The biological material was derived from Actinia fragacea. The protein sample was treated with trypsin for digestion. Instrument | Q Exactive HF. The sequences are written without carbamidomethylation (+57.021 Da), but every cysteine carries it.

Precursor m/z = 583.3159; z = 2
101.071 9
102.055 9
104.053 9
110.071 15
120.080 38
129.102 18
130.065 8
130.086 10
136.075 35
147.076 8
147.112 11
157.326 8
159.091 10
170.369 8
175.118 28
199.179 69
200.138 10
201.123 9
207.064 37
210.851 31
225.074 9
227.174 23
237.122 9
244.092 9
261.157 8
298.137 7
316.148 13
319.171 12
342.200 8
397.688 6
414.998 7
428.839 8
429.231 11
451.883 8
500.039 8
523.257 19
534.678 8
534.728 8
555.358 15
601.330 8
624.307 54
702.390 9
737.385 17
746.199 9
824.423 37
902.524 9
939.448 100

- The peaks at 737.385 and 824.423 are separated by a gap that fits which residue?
  Subtraction gives 87.038, which matches the residue mass of serine (S) (87.032).

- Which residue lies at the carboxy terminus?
  Arginine, written R.

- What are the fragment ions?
  y1 +R 175.12
y3 +GS 319.17
y5 +GF 523.26
y6 +T 624.31
y7 +L 737.39
y8 +S 824.42
y9 +N[Deamidated] 939.45
b2 +LL 227.17
b3 +N[Deamidated] 342.20
b4 +S 429.23
a2 199.18
internal SL 201.12
internal LN[Deamidated]S-H2O 298.14
internal LN[Deamidated]S 316.15
F immonium 120.08

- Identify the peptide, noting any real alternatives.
  1. LLN[Deamidated]SLTGFGSR, 0.99

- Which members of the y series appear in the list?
  y1, y3, y5, y6, y7, y8 and y9.

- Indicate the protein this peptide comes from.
  Peptidyl-glycine alpha-amidating monooxygenase B-like isoform X1 (LOC116290559, A0A6P8HEP5, Actinia tenebrosa), residues 607 to 617.